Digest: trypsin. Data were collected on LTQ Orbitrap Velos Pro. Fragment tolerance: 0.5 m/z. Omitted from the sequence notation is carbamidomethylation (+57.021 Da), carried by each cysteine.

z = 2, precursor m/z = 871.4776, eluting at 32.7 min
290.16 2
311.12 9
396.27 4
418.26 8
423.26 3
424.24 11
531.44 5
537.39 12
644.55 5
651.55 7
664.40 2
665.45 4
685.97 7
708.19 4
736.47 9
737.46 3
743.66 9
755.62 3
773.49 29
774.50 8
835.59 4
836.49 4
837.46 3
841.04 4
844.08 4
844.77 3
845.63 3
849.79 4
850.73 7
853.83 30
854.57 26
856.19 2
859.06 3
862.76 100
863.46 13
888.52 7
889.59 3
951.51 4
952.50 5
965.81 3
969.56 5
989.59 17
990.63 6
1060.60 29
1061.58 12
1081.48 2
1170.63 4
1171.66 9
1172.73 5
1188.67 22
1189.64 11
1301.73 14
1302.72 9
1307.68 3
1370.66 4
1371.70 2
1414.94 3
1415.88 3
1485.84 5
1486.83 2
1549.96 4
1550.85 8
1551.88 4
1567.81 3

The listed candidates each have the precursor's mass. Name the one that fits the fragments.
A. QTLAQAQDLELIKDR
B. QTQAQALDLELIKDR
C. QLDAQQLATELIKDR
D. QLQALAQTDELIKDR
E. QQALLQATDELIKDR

(E)
Matching b and y ions: 9 for A, 8 for B, 7 for C, 13 for D and 18 for E.

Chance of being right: 99%
Ions assigned: 290.16 [y2] | 311.12 [b3-17] | 418.26 [y3] | 423.26 [b4-18] | 424.24 [b4-17] | 531.44 [y4] | 537.39 [b5-17] | 644.55 [y5] | 651.55 [y11^2] | 664.40 [b6-18] | 665.45 [b6-17] | 736.47 [b7-17] | 737.46 [b7-17 13C] | 743.66 [y13^2] | 773.49 [y6] | 774.50 [y6 13C] | 836.49 [b8-18] | 854.57 [b8] | 862.76 [prec-18^2] | 888.52 [y7] | 889.59 [y7 13C] | 951.51 [b9-18] | 952.50 [b9-17] | 969.56 [b9] | 989.59 [y8] | 990.63 [y8 13C] | 1060.60 [y9] | 1061.58 [y9 13C] | 1081.48 [b10-17] | 1170.63 [y10-18] | 1171.66 [y10-17] | 1172.73 [y10-17 13C] | 1188.67 [y10] | 1189.64 [y10 13C] | 1301.73 [y11] | 1302.72 [y11 13C] | 1307.68 [b12-17] | 1414.94 [y12] | 1485.84 [y13] | 1486.83 [y13 13C] | 1549.96 [b14-18] | 1550.85 [b14-17] | 1551.88 [b14-17 13C] | 1567.81 [b14]